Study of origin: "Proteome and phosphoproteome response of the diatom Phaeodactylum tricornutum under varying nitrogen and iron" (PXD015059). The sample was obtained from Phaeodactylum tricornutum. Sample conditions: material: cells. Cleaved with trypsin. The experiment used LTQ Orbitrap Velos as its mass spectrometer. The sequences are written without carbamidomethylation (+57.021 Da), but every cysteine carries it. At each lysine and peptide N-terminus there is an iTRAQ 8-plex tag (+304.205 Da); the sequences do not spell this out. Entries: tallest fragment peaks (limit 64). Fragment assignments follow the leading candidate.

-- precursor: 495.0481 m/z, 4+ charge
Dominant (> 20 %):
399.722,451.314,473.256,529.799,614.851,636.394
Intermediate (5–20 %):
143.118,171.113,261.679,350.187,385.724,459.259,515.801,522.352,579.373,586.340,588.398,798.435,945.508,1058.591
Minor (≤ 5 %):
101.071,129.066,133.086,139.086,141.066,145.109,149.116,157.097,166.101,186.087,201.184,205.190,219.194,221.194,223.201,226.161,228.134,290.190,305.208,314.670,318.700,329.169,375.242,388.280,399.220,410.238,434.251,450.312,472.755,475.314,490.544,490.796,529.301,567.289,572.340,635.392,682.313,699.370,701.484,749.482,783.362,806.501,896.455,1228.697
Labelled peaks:
451.314 → y1
226.161 → y1(2+)
522.352 → y2
261.679 → y2(2+)
579.373 → y3
290.190 → y3(2+)
636.394 → y4
318.700 → y4(2+)
749.482 → y5
375.242 → y5(2+)
806.501 → y6
434.251 → b1
314.670 → b3(2+)
699.370 → b4
350.187 → b4(2+)
798.435 → b5
399.722 → b5(2+)
945.508 → b6
473.256 → b6(2+)
1058.591 → b7
529.799 → b7(2+)
586.340 → b8(2+)
1228.697 → b9
614.851 → b9(2+)
490.544 → prec-H2O(4+)
490.796 → prec-NH3(4+)
101.071 → int GA-CO
129.066 → int GA
143.118 → int AV-CO
171.113 → int AV
186.087 → int GGA
228.134 → int GAV
305.208 → tag ion
Assignment: EHGAVFLIGIGGAK
Assignment confidence: 99%
PTMs: only the fixed ones; Monoisotopic mass: 1976.1669 Da; Precursor error: -1.8 ppm; Matched intensity: 81%; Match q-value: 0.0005; Taxon: Phaeodactylum tricornutum